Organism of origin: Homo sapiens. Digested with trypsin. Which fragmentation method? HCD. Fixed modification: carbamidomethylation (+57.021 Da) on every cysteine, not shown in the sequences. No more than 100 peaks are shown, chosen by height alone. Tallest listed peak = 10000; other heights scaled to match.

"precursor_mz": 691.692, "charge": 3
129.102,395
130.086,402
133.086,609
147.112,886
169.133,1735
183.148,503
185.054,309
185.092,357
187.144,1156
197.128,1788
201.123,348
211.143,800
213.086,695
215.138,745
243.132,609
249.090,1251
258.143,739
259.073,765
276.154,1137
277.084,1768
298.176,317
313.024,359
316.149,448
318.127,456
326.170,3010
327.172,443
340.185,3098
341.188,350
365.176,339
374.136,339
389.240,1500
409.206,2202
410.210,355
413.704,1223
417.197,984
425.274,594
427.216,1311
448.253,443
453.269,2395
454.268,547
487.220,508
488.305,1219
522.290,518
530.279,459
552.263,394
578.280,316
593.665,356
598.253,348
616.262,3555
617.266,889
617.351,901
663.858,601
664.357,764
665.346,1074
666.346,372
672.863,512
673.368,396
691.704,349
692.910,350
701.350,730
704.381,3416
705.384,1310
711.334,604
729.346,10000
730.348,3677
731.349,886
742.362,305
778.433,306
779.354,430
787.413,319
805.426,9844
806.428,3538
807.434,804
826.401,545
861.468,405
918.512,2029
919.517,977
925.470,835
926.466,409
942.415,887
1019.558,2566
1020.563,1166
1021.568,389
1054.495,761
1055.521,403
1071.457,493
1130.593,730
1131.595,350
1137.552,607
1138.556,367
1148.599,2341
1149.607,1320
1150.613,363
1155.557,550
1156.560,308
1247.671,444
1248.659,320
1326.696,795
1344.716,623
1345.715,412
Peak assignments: 147.11 (y1 +K), 276.15 (y2 +E), 389.24 (y3 +I), 488.31 (y4 +V), 617.35 (y5 +E), 704.38 (y6 +S), 805.43 (y7 +T), 918.51 (y8 +I), 1019.56 (y9 +T), 1148.60 (y10 +E), 1247.67 (y11 +V), 1344.72 (y12 +P), 672.86 (y12(2+)), 277.08 (b2 +M[Oxidation]E), 374.14 (b3 +P), 487.22 (b4 +L), 616.26 (b5 +E), 729.35 (b6 +I), 826.40 (b7 +P), 925.47 (b8 +V), 1155.56 (b10 +ET), 129.10 (y1-H2O), 130.09 (y1-NH3), 258.14 (y2-H2O), 787.41 (y7-H2O), 1130.59 (y10-H2O), 663.86 (y12-H2O(2+)), 664.36 (y12-NH3(2+)), 213.09 (b2-CH4SO), 259.07 (b2-H2O), 552.26 (b5-CH4SO), 598.25 (b5-H2O), 665.35 (b6-CH4SO), 711.33 (b6-H2O), 861.47 (b8-CH4SO), 1137.55 (b10-H2O), 249.09 (a2), 701.35 (a6), 169.13 (PV-CO internal), 183.15 (PL-CO internal), 187.14 (TI-CO internal), 197.13 (PV internal), 211.14 (PL internal), 215.14 (TI internal), 243.13 (LE internal), 316.15 (SEV internal), 318.13 (TSE internal), 326.17 (PVE internal), 340.19 (EPL internal), 417.20 (TSEV internal), 427.22 (PVET internal), 453.27 (PLEI internal), 327.17 (PVE internal 13C), 341.19 (EPL internal 13C), 454.27 (PLEI internal 13C), 617.27 (b5 13C), 666.35 (b6-CH4SO 13C), 673.37 (y12(2+) 13C), 705.38 (y6 13C), 730.35 (b6 13C), 731.35 (b6 13C2), 806.43 (y7 13C), 807.43 (y7 13C2), 919.52 (y8 13C), 926.47 (b8 13C), 1020.56 (y9 13C), 1021.57 (y9 13C2), 1131.60 (y10-H2O 13C), 1138.56 (b10-H2O 13C), 1149.61 (y10 13C), 1150.61 (y10 13C2), 1156.56 (b10 13C), 1345.72 (y12 13C)
Sequence: M[Oxidation]EPLEIPVETITSEVIEK - confident
Molecular formula: C91H153N19O33S
Calculated mass: 2072.0599 Da
Backbone bonds with an ion: 16 of 17
Protein: Cryptochrome-1 (CRY1, Q16526)
Protein positions: 160-177
Measured neutral mass: 2072.054 Da